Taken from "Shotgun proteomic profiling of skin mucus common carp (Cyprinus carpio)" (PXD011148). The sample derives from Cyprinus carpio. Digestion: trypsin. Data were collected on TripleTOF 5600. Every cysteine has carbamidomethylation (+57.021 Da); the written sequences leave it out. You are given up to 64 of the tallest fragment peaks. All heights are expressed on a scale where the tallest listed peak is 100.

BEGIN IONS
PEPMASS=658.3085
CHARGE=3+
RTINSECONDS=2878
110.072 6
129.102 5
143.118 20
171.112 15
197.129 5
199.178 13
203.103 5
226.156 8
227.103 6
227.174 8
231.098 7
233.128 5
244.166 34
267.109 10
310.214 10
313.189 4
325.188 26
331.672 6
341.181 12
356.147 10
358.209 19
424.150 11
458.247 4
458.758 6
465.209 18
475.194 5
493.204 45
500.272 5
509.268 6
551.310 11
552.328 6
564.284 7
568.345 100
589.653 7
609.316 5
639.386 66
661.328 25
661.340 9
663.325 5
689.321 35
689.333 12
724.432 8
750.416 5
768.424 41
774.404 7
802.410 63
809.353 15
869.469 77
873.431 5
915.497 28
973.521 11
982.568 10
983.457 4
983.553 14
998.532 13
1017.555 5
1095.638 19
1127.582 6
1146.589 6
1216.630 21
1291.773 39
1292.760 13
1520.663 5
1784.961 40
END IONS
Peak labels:
983.457: y7
1520.663: y11
809.353: y12^2
227.174: b2
129.102: y1-H2O
199.178: a2
Proposed peptide: LLEPYMQDYREQMEK
Assignment confidence: 90%
Formula: C86H133N21O28S2
Calculated mass: 1971.9070 Da
Explained intensity: 5%
Backbone bonds with an ion: 4 of 14
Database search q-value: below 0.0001
Neutral mass: 1971.904 Da
Residues whose order the peaks leave open: Y5-D8, Y9-K15